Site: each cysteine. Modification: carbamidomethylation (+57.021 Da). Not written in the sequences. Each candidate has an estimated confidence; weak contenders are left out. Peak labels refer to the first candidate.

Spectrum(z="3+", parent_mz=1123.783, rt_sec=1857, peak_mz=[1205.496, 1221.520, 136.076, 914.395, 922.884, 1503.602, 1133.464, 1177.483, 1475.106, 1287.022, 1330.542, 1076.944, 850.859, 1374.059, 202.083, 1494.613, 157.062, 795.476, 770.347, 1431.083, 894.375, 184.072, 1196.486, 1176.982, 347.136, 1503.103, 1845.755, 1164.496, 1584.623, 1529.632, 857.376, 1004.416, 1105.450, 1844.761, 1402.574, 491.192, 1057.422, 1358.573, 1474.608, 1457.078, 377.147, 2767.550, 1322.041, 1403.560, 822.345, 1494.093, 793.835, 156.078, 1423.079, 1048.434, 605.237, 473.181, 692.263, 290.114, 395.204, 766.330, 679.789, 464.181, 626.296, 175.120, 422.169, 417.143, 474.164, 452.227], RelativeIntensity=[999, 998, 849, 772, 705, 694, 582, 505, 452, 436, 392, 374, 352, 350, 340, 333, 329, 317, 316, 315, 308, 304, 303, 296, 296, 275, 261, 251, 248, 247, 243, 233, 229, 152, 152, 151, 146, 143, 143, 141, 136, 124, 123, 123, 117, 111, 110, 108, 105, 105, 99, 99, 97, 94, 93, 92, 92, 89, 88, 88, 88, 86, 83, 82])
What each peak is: none
Possible identities: unknown
Neutral mass: 3368.327 Da

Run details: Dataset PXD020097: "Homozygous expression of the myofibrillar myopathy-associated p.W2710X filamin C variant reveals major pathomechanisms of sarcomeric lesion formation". The sample under study is from Mus musculus. The study examines homozygous knock-in mice carrying the myofibrillar myopathy-associated filamin C p.W2711X truncation to uncover mechanisms of sarcomeric lesion formation. Type I and type II fibers were laser-microdissected from soleus muscle of homozygous and wild-type mice and compared by label-free spectral-counting proteomics. Conditions of this sample: material: soleus muscle fiber sarcoplasm, laser-microdissected; extract: tryptic digest. The proteins underwent trypsin digestion. Acquired on Q Exactive.